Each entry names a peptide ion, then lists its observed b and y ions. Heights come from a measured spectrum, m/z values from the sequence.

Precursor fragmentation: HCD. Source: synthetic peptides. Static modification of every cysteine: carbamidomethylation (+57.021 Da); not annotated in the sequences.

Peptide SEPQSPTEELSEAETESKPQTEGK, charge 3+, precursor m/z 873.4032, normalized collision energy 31
147.113 133 y1
204.134 187 y2
217.082 320 b2
330.172 46 y6^2
333.177 97 y3
434.225 143 y4
442.193 63 b4
502.256 68 y9^2
529.225 105 b5
552.780 143 y10^2
617.302 64 y11^2
652.820 120 y12^2
659.336 999 y6
717.341 63 y13^2
760.857 75 y14^2
787.431 161 y7
817.399 137 y15^2
881.921 82 y16^2
946.442 91 y17^2
996.966 85 y18^2
1003.505 127 y9
1045.492 852 y19^2
1089.008 746 y20^2
1098.495 83 b10
1104.553 241 y10
1153.037 58 y21^2
1201.564 272 y22^2
1233.596 198 y11
1304.633 651 y12
1433.675 108 y13
1520.708 148 y14

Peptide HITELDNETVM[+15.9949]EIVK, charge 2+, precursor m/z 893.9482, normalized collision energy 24
147.113 80 y1
246.181 90 y2
251.150 999 b2
352.198 114 b3
481.241 142 b4
488.308 54 y4
594.325 135 b5
635.343 57 y5
650.298 48 b11^2
709.352 188 b6
714.819 107 b12^2
734.412 53 y6
823.394 47 b7
825.419 60 y14^2
835.459 65 y7
952.437 124 b8
1053.485 43 b9
1078.545 165 y9
1152.553 132 b10
1193.572 176 y10
1306.656 111 y11
1428.631 74 b12
1435.698 79 y12
1536.746 641 y13
1541.715 89 b13
1649.830 61 y14

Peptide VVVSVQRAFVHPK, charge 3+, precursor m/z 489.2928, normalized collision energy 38
147.113 147 y1
191.116 4 y3^2
199.144 324 b2
244.166 999 y2
298.213 10 b3
381.224 70 y3
427.753 4 y7^2
480.293 6 y4
491.783 15 y8^2
541.317 31 y9^2
584.833 203 y10^2
627.361 14 y5
634.367 519 y11^2
683.901 112 y12^2
698.398 12 y6
854.500 4 y7
982.558 11 y8
986.578 32 b9
1081.626 5 y9
1168.659 9 y10

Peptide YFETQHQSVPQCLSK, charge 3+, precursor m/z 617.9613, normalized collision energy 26
147.113 53 y1
311.139 236 b2
366.689 286 y6^2
511.222 104 b8^2
592.298 179 y10^2
656.327 57 y11^2
706.851 181 y12^2
732.371 889 y6
771.372 999 y13^2
831.439 50 y7
844.907 470 y14^2
918.471 115 y8
1021.437 66 b8
1046.530 68 y9
1120.506 55 b9

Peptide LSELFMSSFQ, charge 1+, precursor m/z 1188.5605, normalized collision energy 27
147.076 370 y1
201.123 91 b2
294.145 560 y2
330.166 999 b3
381.177 208 y3
443.250 622 b4
468.209 486 y4
590.318 580 b5
721.359 625 b6
746.318 703 y6
808.391 298 b7
859.402 442 y7
895.423 283 b8
988.444 77 y8
1042.491 157 b9

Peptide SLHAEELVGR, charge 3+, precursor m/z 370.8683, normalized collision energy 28
166.108 57 y3^2
175.119 157 y1
222.650 14 y4^2
232.140 665 y2
269.635 34 b5^2
331.209 999 y3
334.156 35 b6^2
338.182 167 b3
390.698 8 b7^2
409.219 119 b4
444.293 227 y4
455.741 15 y8^2
538.262 217 b5
573.336 31 y5
667.305 542 b6
773.415 13 y7
780.389 118 b7

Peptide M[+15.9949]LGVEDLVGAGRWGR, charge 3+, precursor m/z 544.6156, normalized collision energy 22
175.119 4 y1
261.127 153 b2
318.148 31 b3
380.204 20 y7^2
417.217 33 b4
418.220 5 y3
429.738 19 y8^2
486.280 40 y9^2
543.794 106 y10^2
546.259 5 b5
608.315 249 y11^2
657.849 120 y12^2
661.286 3 b6
686.360 999 y13^2
702.379 4 y6
742.902 88 y14^2
759.401 13 y7

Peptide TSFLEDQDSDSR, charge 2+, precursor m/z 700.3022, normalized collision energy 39
175.119 406 y1
189.087 206 b2
262.151 999 y2
336.155 97 b3
464.210 339 y4
579.237 111 y5
707.295 279 y6
822.322 330 y7
951.365 388 y8
1064.449 222 y9
1211.517 59 y10

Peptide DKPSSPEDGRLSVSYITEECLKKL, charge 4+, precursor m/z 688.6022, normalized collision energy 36
132.102 385 y1
244.129 901 b2
260.197 999 y2
331.207 77 y5^2
341.182 60 b3
371.174 42 b7^2
388.292 528 y3
395.728 84 y6^2
428.214 64 b4
460.250 58 y7^2
501.376 134 y4
510.773 255 y8^2
515.246 131 b5
540.262 42 b15^3
567.315 140 y9^2
632.680 147 y16^3
635.307 106 b12^2
648.847 51 y10^2
661.407 253 y5
684.841 160 b13^2
692.363 87 y11^2
728.357 468 b14^2
746.388 210 y19^3
775.398 97 y20^3
790.449 295 y6
804.409 104 y21^3
809.889 326 b15^2
836.760 413 y22^3
856.368 96 b8
866.431 124 b16^2
919.492 259 y7
948.517 140 y16^2
1020.539 573 y8
1119.078 258 y19^2
1133.623 132 y9
1162.594 190 y20^2
1206.110 213 y21^2

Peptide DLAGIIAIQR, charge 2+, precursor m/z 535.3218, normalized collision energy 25
175.119 42 y1
229.118 601 b2
300.155 212 b3
300.695 14 y5^2
303.178 75 y2
357.177 440 b4
357.237 26 y6^2
385.748 7 y7^2
416.262 149 y3
421.266 77 y8^2
470.261 269 b5
477.808 6 y9^2
487.299 419 y4
583.345 58 b6
600.383 999 y5
654.382 40 b7
713.467 130 y6
767.466 9 b8
770.488 538 y7
841.525 443 y8
895.525 2 b9

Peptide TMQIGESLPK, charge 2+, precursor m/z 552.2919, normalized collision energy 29
147.113 62 y1
233.095 409 b2
244.166 661 y2
357.250 65 y3
361.154 488 b3
436.248 85 y8^2
444.282 173 y4
474.238 54 b4
501.768 42 y9^2
531.260 6 b5
573.324 67 y5
630.346 999 y6
743.430 792 y7
860.418 6 b8
871.488 895 y8
1002.529 41 y9

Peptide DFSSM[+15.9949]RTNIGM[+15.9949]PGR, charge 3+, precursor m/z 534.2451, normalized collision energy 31
165.100 8 y3^2
175.119 43 y1
263.103 199 b2
329.193 159 y3
350.135 29 b3
476.229 38 y4
509.267 39 y9^2
533.250 224 y5
582.784 73 y10^2
626.300 315 y11^2
646.334 37 y6
669.816 999 y12^2
743.350 15 y13^2
760.377 31 y7
861.425 11 y8
955.394 54 b8

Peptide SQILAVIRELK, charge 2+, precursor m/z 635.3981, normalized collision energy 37
147.113 47 y1
216.098 999 b2
260.197 36 y2
329.182 225 b3
379.250 4 y6^2
389.239 6 y3
414.769 13 y7^2
442.266 23 b4
471.311 17 y8^2
513.303 17 b5
527.853 14 y9^2
545.341 55 y4
612.372 5 b6
658.425 108 y5
757.493 180 y6
828.530 511 y7
881.557 15 b8
941.614 521 y8
1010.599 34 b9
1054.698 266 y9
1123.683 6 b10

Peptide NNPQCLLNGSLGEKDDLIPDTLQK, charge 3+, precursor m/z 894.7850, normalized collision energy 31
147.113 88 y1
229.093 274 b2
275.171 116 y2
326.146 44 b3
351.195 24 y6^2
388.255 70 y3
454.204 23 b4
489.303 205 y4
604.330 22 y5
643.354 37 y11^2
701.383 999 y6
736.386 72 y13^2
763.375 20 b14^2
792.928 21 y14^2
814.467 122 y7
836.444 24 y15^2
840.403 28 b7
864.954 96 y16^2
921.976 131 y17^2
927.551 64 y8
978.518 162 y18^2
1035.060 76 y19^2
1042.578 70 y9
1115.075 208 y20^2
1157.605 101 y10
1179.104 47 y21^2
1227.631 227 y22^2
1285.700 53 y11
1471.764 43 y13